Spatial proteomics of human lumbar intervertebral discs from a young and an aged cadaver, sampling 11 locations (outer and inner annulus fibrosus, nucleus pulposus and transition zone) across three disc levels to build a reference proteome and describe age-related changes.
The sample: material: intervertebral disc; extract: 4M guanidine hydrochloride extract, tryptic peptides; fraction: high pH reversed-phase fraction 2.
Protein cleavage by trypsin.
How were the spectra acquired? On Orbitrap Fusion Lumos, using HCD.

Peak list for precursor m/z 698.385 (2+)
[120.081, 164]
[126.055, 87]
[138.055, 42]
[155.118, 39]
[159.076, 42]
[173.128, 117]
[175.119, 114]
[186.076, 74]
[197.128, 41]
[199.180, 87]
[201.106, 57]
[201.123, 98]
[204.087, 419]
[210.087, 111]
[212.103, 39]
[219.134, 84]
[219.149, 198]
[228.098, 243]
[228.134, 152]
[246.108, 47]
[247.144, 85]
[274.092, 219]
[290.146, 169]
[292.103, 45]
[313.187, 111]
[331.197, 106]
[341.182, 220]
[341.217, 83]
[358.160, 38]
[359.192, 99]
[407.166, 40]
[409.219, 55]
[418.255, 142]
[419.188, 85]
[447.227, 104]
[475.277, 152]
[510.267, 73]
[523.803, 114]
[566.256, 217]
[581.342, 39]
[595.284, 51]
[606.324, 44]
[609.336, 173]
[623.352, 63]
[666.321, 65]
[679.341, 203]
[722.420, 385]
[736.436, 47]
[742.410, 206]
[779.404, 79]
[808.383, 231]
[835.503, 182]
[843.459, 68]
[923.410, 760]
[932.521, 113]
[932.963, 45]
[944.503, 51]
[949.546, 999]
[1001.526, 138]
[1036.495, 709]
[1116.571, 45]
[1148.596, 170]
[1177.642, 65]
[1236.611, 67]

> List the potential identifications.
VPNQGIIINPMLS (prob. 0.98)

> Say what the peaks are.
197.13,b2
201.12,y2-18
219.13,y2
341.22,IIN internal
447.23,y4
510.27,PNQGI internal
581.34,a6
609.34,b6
623.35,PNQGII internal
722.42,b7
835.50,b8
932.52,b9-17
949.55,b9
1177.64,b11

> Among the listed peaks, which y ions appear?
y2 and y4.